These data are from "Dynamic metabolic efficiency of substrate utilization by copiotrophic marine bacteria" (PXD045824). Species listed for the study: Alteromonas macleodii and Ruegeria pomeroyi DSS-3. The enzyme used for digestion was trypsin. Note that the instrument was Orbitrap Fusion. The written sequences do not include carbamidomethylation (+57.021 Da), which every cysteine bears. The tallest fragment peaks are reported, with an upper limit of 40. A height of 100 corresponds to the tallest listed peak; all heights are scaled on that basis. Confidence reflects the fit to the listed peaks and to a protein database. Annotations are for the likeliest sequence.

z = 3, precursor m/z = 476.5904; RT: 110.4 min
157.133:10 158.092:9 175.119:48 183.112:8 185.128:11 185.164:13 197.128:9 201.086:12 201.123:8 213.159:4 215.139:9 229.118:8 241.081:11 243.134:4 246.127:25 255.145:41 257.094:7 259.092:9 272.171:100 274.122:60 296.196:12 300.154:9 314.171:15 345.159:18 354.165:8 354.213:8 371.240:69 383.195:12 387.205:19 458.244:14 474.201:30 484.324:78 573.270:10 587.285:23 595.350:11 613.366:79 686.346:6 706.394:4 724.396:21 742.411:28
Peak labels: y2 at 272.171, y5 at 613.366, y4 at 484.324, y3 at 371.240, b2 at 274.122, y1 at 175.119, y2-NH3 at 255.145, int(CIAE) at 474.201, y6 at 742.411, a2 at 246.127, b5 at 587.285, y6-H2O at 724.396, b3 at 387.205, int(CIA) at 345.159, int(IAE) at 314.171, b4 at 458.244, int(IV-CO) at 185.164, int(AE) at 201.086, int(IA) at 185.128, int(EE-H2O) at 241.081, y5-H2O at 595.350, int(IA-CO) at 157.133, y1-NH3 at 158.092, int(VP) at 197.128, int(EE) at 259.092, int(EI-CO) at 215.139, int(AEV) at 300.154, y3-NH3 at 354.213, int(EV) at 229.118, int(EV-CO) at 201.123, int(EI) at 243.134, int(IV) at 213.159
Matches:
  ICIAEVEEIVPR | 0.99
PTMs: only the fixed ones | Molecular formula: C62H106N16O20S | Explained intensity: 92% | Source protein: 3-oxoadipate CoA-succinyl transferase, alpha subunit (dxnG, Q5LNX1) | Organism: Ruegeria pomeroyi | Precursor neutral mass: 1426.749 Da | Order taken from the database: I1-C2